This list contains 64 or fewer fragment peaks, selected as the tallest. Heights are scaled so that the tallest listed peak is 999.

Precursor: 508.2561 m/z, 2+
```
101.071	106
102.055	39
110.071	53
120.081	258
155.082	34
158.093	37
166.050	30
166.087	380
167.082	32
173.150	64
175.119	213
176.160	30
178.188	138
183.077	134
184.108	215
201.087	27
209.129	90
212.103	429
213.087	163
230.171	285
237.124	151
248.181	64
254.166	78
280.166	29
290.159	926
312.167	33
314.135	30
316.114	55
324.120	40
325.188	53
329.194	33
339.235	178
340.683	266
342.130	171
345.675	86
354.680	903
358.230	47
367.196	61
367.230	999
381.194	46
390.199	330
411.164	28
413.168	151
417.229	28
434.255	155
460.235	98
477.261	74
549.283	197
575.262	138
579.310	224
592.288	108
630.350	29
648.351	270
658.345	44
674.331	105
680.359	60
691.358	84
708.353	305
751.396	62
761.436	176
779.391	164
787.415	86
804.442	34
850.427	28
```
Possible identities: {"[+229.1629]-HPDEAAF": "high"}
Mods: a TMT 6/10/11-plex tag on the N-terminus
Calculated mass: 1014.4973 Da
Mass error: +0.3 ppm
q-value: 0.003
Organism: Homo sapiens
Neutral mass: 1014.498 Da
Peptide ends: one end was not made by the enzyme
Peak labels: 102.055 (imm. E); 110.071 (imm. H); 120.081 (imm. F); 166.087 (y1); 183.077 (internal EA-H2O); 201.087 (internal EA); 213.087 (internal PD); 230.171 (intact tag); 237.124 (y2); 316.114 (internal DEA); 324.120 (internal PDE-H2O); 339.235 (a1); 342.130 (internal PDE); 345.675 (b4-H2O^2+); 354.680 (b4^2+); 367.230 (b1); 381.194 (b5-H2O^2+); 390.199 (b5^2+); 413.168 (internal PDEA); 579.310 (b3); 680.359 (a4); 708.353 (b4); 751.396 (a5); 779.391 (b5); 850.427 (b6)

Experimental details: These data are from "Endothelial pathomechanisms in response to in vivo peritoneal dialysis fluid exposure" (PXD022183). Sample from Homo sapiens. The sample was digested using trypsin. Precursors were fragmented using HCD; instrument: Q Exactive.